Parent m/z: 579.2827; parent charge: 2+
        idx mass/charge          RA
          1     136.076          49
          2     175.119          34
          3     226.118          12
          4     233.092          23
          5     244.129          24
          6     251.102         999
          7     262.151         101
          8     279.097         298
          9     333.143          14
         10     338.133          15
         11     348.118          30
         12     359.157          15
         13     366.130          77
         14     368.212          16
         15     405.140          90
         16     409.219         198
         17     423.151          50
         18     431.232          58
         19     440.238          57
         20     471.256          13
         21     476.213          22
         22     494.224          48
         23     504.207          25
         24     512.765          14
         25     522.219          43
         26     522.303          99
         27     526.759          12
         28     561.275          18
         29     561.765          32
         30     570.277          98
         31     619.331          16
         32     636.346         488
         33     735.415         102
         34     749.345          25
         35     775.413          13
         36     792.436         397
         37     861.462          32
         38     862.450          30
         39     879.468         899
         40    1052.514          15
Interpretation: DYSGVNLFSR (prob. 0.99)
PTMs: none; Precursor mass error: -0.4 ppm; Share of listed intensity explained: 95%; Backbone bonds with an ion: 8 of 9
Peaks accounted for: 136.076 = immonium Y; 175.119 = y1+; 226.118 = SGV-H2O internal; 244.129 = SGV internal; 251.102 = a2+; 262.151 = y2+; 279.097 = b2+; 338.133 = a3+; 348.118 = b3-H2O+; 366.130 = b3+; 368.212 = y6++; 405.140 = b4-H2O+; 409.219 = y3+; 423.151 = b4+; 431.232 = y8-H2O++; 440.238 = y8++; 494.224 = a5+; 504.207 = b5-H2O+; 512.765 = y9-H2O++; 522.219 = b5+; 522.303 = y4+; 570.277 = precursor-H2O++; 636.346 = y5+; 735.415 = y6+; 749.345 = b7+; 775.413 = y7-NH3+; 792.436 = y7+; 861.462 = y8-H2O+; 879.468 = y8+

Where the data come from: Fragment ions were generated by HCD. The sample consists of synthetic peptides.